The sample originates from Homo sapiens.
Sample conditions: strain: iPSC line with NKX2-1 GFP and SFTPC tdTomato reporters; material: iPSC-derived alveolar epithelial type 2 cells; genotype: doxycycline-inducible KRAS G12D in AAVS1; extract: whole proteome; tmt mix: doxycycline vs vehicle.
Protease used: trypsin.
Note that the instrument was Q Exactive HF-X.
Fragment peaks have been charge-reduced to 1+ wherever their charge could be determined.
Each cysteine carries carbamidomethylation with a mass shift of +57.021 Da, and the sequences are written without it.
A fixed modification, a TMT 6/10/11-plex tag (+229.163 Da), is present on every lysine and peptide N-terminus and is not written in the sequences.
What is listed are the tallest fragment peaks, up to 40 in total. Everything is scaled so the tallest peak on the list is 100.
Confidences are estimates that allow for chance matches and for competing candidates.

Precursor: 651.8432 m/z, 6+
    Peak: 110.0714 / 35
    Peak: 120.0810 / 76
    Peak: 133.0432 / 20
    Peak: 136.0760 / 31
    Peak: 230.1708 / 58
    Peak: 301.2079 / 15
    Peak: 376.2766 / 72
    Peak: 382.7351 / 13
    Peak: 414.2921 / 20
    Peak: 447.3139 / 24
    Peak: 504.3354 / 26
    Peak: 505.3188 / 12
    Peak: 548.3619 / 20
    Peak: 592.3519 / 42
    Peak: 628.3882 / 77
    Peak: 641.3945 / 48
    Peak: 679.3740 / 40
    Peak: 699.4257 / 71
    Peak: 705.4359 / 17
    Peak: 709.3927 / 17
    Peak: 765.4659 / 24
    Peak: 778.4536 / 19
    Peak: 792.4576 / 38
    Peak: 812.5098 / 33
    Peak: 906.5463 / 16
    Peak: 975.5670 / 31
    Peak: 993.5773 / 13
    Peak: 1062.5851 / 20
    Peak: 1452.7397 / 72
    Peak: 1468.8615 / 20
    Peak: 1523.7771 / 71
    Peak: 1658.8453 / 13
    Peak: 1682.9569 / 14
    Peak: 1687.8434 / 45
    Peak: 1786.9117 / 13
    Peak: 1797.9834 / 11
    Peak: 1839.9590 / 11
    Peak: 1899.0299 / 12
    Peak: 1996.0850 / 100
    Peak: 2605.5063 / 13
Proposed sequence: AIVDALPPPCESACTVPTDVDKWFHHQK
Posterior probability: 0.99
Calculated monoisotopic mass: 3905.0213 Da; Bonds covered: 14 of 27; Protein: Inorganic pyrophosphatase (PPA1, Q15181); Position in protein: 261-288; Precursor neutral mass: 3905.016 Da; Residues whose order the peaks leave open: V3-D4, P7-V16, V20-D21, K22-F24
Ion assignments:
m/z 376.2766: y1
m/z 504.3354: y2
m/z 641.3945: y3
m/z 778.4536: y4
m/z 1468.8615: y7
m/z 1682.9569: y9
m/z 1797.9834: y10
m/z 1899.0299: y11
m/z 1996.0850: y12
m/z 301.2079: b1
m/z 414.2921: b2
m/z 628.3882: b4
m/z 699.4257: b5
m/z 812.5098: b6
m/z 110.0714: Imm-H
m/z 120.0810: Imm-F
m/z 133.0432: Imm-C(cam)
m/z 230.1708: cleaved tag